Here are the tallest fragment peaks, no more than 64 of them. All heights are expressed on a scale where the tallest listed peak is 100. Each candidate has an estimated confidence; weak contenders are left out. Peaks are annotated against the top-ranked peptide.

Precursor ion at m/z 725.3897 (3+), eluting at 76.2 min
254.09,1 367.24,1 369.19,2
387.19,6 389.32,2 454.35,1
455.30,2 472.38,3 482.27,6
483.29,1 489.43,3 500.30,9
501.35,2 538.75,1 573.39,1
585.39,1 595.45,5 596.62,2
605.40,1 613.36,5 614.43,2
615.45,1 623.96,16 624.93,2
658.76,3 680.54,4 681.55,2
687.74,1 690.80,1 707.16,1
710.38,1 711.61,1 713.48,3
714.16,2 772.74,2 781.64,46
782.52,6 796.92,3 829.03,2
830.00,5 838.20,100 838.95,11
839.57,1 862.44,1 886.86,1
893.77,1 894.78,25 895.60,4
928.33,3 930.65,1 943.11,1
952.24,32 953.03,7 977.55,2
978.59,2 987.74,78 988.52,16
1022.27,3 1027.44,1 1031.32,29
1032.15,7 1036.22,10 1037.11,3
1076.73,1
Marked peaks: 977.55: y8 | 489.43: y8++ | 623.96: y11++ +GLV | 680.54: y12++ +L | 781.64: y14++ +DS | 838.20: y15++ +L | 894.78: y16++ +I | 952.24: y17++ +D | 987.74: y18++ +A | 658.76: y18+++ | 1031.32: y19++ +S | 387.19: b4 | 500.30: b5 +I | 613.36: b6 +L | 928.33: b9 +DSL | 1022.27: y19-H2O++ | 369.19: b4-H2O | 482.27: b5-H2O | 472.38: a5 | 483.29: b5-H2O M+1 | 501.35: b5 M+1 | 614.43: b6 M+1
Interpretation: LSADILDSLGLVDEKTDTIR
Confidence in the match: almost certain, 99%
Alternatives: none
Molecular formula: C93H160N24O35; Calculated monoisotopic mass: 2173.1478 Da; Precursor mass error: -0.2 ppm; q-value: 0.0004; Taxon: Clostridioides difficile; Neutral mass: 2173.147 Da; Order not fixed by the main ion series: D7-S8, G10-V12, D13-R20

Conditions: The specimen is from Clostridioides difficile 630. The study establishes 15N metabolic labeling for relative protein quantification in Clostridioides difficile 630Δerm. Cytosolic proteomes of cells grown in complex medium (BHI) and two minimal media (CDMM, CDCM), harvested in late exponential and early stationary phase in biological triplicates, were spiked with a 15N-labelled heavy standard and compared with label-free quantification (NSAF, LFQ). Sample details: strain: 630Δerm; material: cells; extract: cytosolic protein fraction; medium: brain heart infusion (BHI) complex medium; time: early stationary phase; internal standard: 15N-labelled cells grown on 15N-CDCM. Digestion was done with trypsin. The mass spectrometer used was LTQ Orbitrap Velos, with CID as the fragmentation method. Fragments were measured at unit resolution, so match them within 0.5 m/z.